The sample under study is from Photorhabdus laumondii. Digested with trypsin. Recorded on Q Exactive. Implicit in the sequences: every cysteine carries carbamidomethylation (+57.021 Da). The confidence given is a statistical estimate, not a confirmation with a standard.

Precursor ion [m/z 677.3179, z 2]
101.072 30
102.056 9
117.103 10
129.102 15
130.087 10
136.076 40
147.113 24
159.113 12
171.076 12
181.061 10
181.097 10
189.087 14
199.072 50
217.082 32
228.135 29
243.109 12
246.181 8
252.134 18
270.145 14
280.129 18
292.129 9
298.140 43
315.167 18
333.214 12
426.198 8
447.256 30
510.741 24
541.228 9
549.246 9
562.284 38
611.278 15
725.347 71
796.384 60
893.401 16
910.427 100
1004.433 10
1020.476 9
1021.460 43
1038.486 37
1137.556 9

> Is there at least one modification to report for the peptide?
Nope.

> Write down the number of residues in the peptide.
Residue count: 12.

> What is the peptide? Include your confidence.
ESVQNAYDNSVK (99%)

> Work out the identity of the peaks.
y8: 910.427
y6: 725.347
y7: 796.384
b2-H2O: 199.072
b3-H2O: 298.140
imm. Y: 136.076
y5: 562.284
y9: 1038.486
b2: 217.082
y4: 447.256
imm. Q: 101.072
int VQ: 228.135
y1: 147.113
y9-H2O 2+: 510.741
int SVQ: 315.167
y8-NH3: 893.401
b6-H2O: 611.278
y1-H2O: 129.102
a2: 189.087
y3: 333.214
int QN: 243.109
y1-NH3: 130.087
b5-NH3: 541.228
y9-H2O: 1020.476
a1: 102.056
y10: 1137.556
y2: 246.181
b4-H2O: 426.198

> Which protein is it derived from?
UDP-N-acetylglucosamine--N-acetylmuramyl-(pentapeptide) pyrophosphoryl-undecaprenol N-acetylglucosamine transferase (murG, Q7N147), residues 224 to 235.

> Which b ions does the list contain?
b2.

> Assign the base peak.
m/z 910.427 is assigned as y8, that is, the last 8 residues (NAYDNSVK), charge 1+.

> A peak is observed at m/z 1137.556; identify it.
The peak at m/z 1137.556 belongs to y10, i.e. the last 10 residues (VQNAYDNSVK), charge 1+.